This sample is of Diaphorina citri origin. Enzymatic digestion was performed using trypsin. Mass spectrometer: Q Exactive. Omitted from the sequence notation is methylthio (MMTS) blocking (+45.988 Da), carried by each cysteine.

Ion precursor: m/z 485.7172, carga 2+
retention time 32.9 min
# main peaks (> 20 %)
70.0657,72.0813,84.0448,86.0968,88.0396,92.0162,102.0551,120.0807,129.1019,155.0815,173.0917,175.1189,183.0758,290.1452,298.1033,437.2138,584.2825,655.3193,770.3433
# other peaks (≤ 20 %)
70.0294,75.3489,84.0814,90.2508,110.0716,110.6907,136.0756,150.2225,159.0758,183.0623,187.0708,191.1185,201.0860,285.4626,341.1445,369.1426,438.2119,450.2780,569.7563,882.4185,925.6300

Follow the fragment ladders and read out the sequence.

The neutral mass is 969.420 Da for the 2+ precursor at m/z 485.7172.

y ladder (C-terminus first), start = water + proton (19.018):
y1 175.1189: +156.1011 = R
y2 290.1452: +115.0263 = D
y3 437.2138: +147.0686 = F
y4 584.2825: +147.0687 = F
y5 655.3193: +71.0368 = A
y6 770.3433: +115.0240 = D
Between the last y ion and the whole peptide (MH+): 200.08 = a gap that could be A + E

That gives [200.08 Da]DAFFDR; these steps do not settle the rest.

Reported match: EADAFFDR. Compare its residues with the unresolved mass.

200.08 Da is EA, whose residues add up to 200.080.
Its calculated mass is 969.419 Da, and the precursor gives 969.420.

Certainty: 99%
Identified fragments:
y(1): 175.1189
y(2): 290.1452
y(3): 437.2138
y(4): 584.2825
y(5): 655.3193
y(6): 770.3433
b(2): 201.0860
b(2)-H2O: 183.0758
b(3)-H2O: 298.1033
b(4)-H2O: 369.1426
a(1): 102.0551
a(2): 173.0917
internal-AD-CO: 159.0758
internal-AD: 187.0708
immonium E-H2O: 84.0448
immonium D: 88.0396
immonium F: 120.0807